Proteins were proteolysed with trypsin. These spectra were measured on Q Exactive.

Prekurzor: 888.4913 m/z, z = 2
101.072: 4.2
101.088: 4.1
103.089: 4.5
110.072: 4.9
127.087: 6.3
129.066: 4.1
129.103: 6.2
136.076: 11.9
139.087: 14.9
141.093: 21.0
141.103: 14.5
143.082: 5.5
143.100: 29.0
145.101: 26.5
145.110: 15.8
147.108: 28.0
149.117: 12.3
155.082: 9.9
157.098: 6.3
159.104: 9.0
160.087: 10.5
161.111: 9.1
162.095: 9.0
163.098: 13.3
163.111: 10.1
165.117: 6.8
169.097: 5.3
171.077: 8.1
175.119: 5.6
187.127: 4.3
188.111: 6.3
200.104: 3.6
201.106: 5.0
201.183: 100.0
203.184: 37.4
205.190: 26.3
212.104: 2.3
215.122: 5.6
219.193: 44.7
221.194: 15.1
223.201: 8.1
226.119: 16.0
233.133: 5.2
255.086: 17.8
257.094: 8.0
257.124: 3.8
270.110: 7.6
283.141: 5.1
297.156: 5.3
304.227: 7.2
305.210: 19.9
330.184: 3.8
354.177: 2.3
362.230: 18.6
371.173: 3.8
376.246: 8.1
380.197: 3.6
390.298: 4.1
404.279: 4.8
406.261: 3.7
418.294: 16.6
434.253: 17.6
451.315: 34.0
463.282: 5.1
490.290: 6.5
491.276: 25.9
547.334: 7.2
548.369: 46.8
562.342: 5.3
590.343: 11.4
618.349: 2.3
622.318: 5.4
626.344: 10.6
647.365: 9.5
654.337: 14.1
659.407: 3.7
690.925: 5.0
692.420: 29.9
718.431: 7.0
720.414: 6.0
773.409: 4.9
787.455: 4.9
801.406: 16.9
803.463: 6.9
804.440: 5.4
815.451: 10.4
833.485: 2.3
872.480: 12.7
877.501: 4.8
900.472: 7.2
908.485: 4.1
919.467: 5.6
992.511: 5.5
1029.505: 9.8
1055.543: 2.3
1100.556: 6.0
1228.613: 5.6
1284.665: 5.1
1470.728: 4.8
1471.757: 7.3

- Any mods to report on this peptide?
  Yes, the peptide carries an iTRAQ 8-plex tag on the N-terminus, deamidation on Q1 and an iTRAQ 8-plex tag on K10.

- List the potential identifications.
  * [+304.2054]-Q[+0.9840]GYFVEAQPK[+304.2054] - 0.99

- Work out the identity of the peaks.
  548.369 y2, 451.315 y1, 491.276 b2, 305.210 intact tag, 434.253 b1, 801.406 b4, 654.337 b3, 872.480 a5, 136.076 imm. Y, 626.344 a3, 1029.505 b6, 900.472 b5, 1100.556 b7, 1228.613 b8, 463.282 a2, 773.409 a4, 101.072 imm. Q, 659.407 y3-NH3, 406.261 a1

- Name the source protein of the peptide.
  Serum amyloid P-component (APCS, P02743), residues 140 to 149.

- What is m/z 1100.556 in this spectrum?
  What appears at m/z 1100.556 is b7, namely the first 7 residues (QGYFVEA), charge 1+.